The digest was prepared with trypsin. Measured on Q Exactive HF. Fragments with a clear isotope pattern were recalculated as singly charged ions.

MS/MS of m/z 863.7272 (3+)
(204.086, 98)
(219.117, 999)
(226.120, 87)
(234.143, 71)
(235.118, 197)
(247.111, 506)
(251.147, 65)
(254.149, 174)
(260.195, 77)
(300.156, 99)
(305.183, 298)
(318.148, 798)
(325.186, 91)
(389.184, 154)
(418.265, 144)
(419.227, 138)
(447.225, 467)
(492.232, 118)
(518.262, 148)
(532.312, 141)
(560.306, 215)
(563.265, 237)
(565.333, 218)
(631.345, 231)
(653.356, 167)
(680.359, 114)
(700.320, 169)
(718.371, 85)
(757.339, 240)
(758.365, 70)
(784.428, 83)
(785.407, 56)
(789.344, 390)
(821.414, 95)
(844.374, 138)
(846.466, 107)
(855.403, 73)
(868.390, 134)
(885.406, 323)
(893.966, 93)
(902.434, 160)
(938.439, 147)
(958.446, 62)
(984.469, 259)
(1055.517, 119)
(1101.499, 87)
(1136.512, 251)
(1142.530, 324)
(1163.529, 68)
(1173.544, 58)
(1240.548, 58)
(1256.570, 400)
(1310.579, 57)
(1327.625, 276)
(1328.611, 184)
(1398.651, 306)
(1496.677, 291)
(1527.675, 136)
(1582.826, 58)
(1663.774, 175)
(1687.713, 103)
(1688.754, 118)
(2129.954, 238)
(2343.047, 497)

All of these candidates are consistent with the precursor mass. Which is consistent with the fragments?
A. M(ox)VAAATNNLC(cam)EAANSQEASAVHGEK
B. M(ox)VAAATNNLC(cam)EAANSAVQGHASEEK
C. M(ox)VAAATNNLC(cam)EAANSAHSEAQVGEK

Selected: B, M(ox)VAAATNNLC(cam)EAANSAVQGHASEEK.

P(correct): 99%
Peaks accounted for: a2 (219.117) | b3 (318.148) | b2 (247.111) | y23 (2343.047) | y12 (1256.570) | b8 (789.344) | y11 (1142.530) | y8 (885.406) | y14 (1398.651) | y13 (1327.625) | y9 (984.469) | y22++ (1136.512) | y7 (757.339) | y20 (2129.954) | y5 (563.265) | b3-CH4SO (254.149) | y6 (700.320) | b9 (902.434) | b4 (389.184) | y16++ (844.374) | y15 (1527.675) | y8-NH3 (868.390) | y10 (1055.517) | y4 (492.232) | y16 (1687.713) | b4-CH4SO (325.186) | y23-NH3++ (1163.529) | y13-NH3 (1310.579)